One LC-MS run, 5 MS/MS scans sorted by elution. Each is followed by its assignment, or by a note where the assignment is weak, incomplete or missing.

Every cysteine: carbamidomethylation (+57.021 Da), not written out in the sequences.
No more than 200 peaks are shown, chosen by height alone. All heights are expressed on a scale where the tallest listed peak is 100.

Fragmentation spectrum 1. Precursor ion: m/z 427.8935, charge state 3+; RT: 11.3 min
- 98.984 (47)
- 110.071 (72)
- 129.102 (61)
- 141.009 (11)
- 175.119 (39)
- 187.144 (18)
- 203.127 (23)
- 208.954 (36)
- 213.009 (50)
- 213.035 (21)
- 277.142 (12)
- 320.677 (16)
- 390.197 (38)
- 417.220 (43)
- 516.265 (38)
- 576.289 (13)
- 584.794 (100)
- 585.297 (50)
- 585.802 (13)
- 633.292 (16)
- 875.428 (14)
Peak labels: 175.119 = y1; 417.220 = y3; 633.292 = y5; 875.428 = y7; 516.265 = y8^2+; 584.794 = y9^2+; 390.197 = y9^3+; 110.071 = imm(H); 585.297 = y9^2+ M+1; 585.802 = y9^2+ M+2
Sequences that fit:
1. IHRLETDNQR, probability 0.98
Precursor error: +0.1 ppm
Protein's organism: Dreissena polymorpha
Observed mass: 1280.659 Da

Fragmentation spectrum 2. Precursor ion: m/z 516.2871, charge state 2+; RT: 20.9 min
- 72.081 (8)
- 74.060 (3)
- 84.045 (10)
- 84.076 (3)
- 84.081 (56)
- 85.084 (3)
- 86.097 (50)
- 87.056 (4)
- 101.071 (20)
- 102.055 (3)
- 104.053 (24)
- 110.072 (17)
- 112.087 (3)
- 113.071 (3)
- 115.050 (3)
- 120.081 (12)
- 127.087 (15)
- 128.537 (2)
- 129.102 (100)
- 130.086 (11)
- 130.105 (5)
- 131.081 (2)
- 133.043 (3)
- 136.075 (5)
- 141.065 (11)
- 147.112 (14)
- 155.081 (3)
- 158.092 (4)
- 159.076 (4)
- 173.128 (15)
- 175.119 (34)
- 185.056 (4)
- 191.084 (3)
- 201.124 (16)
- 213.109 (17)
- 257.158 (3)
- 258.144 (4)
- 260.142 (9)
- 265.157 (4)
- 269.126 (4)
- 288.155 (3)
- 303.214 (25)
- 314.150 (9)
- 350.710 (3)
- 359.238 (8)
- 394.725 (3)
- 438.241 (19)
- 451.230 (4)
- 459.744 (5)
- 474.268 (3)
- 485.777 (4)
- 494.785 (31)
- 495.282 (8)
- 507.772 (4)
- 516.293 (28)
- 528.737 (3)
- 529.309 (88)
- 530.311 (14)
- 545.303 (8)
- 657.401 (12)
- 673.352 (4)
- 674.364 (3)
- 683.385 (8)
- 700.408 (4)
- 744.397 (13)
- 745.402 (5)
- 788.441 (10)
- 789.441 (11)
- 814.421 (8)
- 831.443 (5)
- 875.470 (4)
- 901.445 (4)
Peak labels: none
Sequences that fit: no confident match
Observed mass: 1030.560 Da

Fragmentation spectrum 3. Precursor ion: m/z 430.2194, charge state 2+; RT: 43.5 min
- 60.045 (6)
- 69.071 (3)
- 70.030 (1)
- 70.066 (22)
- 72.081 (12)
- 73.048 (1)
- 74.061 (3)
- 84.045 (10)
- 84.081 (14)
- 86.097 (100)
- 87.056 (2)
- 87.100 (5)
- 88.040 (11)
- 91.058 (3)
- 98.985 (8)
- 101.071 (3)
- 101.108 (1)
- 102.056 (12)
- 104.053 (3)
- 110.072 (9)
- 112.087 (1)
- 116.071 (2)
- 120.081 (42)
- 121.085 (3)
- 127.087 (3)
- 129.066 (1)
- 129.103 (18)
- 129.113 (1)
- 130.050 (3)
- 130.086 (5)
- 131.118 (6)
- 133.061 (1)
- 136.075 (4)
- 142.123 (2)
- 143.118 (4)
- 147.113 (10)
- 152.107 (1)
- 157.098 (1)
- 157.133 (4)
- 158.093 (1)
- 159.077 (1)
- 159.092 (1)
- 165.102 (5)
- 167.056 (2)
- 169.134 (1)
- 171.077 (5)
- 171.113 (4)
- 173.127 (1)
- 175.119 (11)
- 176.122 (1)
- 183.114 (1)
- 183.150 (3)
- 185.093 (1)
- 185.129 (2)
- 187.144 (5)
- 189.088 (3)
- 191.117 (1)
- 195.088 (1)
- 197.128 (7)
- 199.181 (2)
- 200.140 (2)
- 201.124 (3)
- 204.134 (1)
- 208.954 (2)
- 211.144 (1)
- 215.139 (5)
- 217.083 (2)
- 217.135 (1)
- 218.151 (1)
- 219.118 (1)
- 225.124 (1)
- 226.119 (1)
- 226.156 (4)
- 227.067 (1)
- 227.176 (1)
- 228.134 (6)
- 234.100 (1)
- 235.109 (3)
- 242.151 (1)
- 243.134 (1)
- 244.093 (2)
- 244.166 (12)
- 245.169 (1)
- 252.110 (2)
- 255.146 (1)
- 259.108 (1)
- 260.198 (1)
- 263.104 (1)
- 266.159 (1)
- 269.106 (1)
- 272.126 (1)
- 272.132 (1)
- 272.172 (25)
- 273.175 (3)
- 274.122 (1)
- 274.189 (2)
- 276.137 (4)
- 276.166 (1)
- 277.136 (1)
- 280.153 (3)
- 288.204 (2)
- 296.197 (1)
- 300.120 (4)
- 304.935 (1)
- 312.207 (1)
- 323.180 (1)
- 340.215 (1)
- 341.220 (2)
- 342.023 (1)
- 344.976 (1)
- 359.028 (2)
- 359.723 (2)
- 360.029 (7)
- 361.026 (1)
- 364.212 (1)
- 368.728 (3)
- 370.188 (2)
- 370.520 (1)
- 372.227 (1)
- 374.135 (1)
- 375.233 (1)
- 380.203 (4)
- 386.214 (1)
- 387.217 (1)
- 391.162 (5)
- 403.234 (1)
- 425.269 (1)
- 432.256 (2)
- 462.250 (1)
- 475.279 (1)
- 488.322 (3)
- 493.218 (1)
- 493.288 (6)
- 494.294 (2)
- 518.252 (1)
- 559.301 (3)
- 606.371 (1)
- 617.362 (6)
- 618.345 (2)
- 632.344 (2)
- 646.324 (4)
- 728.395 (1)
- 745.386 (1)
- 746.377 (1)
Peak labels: none
Sequences that fit: unknown
Observed mass: 858.424 Da

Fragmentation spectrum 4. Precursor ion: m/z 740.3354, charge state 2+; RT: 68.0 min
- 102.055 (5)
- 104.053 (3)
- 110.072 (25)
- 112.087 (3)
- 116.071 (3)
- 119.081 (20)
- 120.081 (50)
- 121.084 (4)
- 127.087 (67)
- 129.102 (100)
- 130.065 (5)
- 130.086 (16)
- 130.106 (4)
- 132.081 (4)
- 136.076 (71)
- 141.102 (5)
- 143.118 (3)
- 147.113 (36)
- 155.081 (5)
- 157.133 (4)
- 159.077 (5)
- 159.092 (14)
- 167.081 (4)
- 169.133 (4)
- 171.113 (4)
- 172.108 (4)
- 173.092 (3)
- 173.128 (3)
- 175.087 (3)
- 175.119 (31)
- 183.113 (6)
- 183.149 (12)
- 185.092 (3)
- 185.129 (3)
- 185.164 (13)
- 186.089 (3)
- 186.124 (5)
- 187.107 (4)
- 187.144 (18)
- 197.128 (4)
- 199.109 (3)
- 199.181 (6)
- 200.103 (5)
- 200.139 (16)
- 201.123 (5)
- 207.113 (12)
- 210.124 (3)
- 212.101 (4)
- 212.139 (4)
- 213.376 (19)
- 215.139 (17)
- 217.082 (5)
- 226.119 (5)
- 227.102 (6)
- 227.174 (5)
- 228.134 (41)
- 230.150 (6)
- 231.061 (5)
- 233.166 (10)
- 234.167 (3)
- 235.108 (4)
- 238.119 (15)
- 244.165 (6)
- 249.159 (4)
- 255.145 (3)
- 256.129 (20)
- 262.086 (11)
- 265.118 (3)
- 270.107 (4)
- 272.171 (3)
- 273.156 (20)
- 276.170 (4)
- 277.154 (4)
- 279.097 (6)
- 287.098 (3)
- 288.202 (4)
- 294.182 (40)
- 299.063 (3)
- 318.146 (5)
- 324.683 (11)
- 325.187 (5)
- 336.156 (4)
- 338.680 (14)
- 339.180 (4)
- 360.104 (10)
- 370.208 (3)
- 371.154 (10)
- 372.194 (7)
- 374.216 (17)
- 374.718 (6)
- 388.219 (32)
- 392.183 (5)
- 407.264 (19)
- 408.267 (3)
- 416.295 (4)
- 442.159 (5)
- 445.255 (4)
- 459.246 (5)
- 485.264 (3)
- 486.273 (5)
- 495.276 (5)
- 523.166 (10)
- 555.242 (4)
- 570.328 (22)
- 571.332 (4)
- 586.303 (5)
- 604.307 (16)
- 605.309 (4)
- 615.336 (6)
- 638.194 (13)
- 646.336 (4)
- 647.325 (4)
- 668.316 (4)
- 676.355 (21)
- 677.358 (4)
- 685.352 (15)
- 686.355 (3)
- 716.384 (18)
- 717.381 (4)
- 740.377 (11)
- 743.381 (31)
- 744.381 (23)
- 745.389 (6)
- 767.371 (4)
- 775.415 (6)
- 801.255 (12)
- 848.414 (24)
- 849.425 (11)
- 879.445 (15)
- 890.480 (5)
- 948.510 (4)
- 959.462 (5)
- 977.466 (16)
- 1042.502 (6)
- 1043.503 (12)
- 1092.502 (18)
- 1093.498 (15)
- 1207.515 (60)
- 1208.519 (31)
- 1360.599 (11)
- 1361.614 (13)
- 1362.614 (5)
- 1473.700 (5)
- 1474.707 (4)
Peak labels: none
Sequences that fit: unknown
Observed mass: 1478.656 Da

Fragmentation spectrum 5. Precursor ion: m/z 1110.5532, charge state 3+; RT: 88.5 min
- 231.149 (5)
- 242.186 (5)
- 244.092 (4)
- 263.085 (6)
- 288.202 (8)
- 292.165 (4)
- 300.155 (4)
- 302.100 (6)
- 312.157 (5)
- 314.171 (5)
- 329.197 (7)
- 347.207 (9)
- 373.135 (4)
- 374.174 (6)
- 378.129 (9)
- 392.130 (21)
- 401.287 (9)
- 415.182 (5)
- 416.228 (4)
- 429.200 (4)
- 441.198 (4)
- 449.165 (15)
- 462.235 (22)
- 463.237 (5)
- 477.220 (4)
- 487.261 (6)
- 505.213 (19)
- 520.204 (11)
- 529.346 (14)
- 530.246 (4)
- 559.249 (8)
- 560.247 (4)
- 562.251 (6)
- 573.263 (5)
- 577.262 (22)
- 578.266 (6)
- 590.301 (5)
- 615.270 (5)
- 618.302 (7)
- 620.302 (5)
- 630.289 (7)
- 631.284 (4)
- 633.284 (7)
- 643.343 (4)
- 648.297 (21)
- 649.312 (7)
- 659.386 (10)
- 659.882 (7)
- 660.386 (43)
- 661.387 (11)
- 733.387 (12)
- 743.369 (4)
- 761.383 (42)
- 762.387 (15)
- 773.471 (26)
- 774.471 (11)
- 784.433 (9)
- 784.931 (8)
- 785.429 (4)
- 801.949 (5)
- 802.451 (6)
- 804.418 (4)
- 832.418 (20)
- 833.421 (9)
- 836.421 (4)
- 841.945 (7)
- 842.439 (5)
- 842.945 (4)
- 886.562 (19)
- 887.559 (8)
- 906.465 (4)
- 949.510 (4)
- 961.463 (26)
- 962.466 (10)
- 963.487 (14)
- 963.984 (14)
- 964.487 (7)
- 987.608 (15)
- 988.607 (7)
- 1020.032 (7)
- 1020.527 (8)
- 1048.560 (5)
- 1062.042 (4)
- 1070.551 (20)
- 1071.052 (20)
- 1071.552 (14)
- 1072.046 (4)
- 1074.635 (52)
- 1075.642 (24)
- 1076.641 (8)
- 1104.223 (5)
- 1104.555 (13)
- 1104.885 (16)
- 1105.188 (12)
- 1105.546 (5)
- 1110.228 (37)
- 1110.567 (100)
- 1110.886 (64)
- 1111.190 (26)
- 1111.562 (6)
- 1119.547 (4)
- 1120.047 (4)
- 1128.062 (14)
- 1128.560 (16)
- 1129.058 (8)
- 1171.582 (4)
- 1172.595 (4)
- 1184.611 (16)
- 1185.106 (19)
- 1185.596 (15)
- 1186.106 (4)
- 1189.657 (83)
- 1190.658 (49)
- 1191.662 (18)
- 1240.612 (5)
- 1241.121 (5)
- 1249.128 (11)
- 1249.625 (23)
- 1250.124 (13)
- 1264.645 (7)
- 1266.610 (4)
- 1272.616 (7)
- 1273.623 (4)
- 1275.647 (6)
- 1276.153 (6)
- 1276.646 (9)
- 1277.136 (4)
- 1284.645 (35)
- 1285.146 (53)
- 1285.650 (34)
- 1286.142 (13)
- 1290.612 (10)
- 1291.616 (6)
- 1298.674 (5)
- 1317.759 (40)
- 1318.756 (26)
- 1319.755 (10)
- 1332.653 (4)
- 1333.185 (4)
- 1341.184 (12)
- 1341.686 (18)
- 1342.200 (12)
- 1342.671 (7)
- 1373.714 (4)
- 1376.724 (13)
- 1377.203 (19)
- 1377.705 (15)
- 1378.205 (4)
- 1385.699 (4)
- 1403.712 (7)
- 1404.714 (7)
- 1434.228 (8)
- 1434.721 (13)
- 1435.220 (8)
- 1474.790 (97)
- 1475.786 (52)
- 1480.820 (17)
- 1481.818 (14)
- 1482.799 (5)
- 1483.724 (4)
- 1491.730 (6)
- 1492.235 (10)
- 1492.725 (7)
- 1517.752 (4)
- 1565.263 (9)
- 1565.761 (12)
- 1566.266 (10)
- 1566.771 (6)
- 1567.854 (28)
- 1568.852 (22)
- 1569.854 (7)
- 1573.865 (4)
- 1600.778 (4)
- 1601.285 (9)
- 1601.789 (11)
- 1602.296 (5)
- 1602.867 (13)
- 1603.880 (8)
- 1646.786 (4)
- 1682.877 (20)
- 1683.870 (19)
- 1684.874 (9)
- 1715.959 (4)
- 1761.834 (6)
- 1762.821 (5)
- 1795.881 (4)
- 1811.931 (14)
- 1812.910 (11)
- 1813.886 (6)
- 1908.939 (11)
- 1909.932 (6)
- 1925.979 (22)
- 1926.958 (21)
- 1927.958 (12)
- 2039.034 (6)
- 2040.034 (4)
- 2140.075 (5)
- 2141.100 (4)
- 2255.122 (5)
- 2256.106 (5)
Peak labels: none
Sequences that fit: no peptide assigned
Observed mass: 3328.638 Da
A peptide near this m/z would explain some peaks: MMELLKPLSEVISGIQEFR (2+), giving 392.130 = b3; 505.213 = b4; 618.302 = b5; 836.421 = y7; 949.510 = y8; 1264.645 = y11; 1474.790 = y13; 1715.959 = y15

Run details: This one is from Dreissena polymorpha. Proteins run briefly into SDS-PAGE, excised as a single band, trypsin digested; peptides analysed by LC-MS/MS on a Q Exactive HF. Proteins were cut into peptides with trypsin.